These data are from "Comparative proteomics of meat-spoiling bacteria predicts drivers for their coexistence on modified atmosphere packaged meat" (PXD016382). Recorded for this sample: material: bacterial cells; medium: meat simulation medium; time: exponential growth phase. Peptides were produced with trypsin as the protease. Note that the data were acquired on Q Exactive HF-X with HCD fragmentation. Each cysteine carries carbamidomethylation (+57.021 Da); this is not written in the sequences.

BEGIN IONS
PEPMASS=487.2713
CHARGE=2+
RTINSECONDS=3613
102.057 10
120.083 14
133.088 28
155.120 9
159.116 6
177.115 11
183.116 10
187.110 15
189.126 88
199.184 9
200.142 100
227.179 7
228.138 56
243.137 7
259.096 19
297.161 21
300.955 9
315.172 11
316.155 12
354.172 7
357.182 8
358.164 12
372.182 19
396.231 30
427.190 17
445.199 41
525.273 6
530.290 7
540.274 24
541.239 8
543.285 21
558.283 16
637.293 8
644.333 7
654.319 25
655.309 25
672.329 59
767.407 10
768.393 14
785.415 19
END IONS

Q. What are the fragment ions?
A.
- y2, 189.126
- b2, 228.138
- b3, 315.172
- b5, 543.285
- b6, 672.329
- b7, 785.415
- b3-H2O, 297.161
- b4-H2O, 396.231
- b5-H2O, 525.273
- b6-H2O, 654.319
- b6-NH3, 655.309
- b7-H2O, 767.407
- b7-NH3, 768.393
- a2, 200.142
- a6, 644.333
- int. SV-CO, 159.116
- int. SV, 187.110
- int. LL-CO, 199.184
- int. LL, 227.179
- int. EL, 243.137
- int. EE, 259.096
- int. SVE, 316.155
- int. EEL-H2O, 354.172
- int. VEE, 358.164
- int. EEL, 372.182
- int. SVEE, 445.199
- immonium E, 102.057

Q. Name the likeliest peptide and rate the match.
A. NISVEELLG
Confidence: very high, 99%

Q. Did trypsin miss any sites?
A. Zero.

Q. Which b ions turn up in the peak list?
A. b2, b3, b5, b6 and b7.

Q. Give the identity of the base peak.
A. The peak at m/z 200.142 is assigned to a2, which represents the first 2 residues (NI), charge 1+, minus CO.

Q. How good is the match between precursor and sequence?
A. A theoretical m/z of 487.2637 puts the error at +15.7 ppm.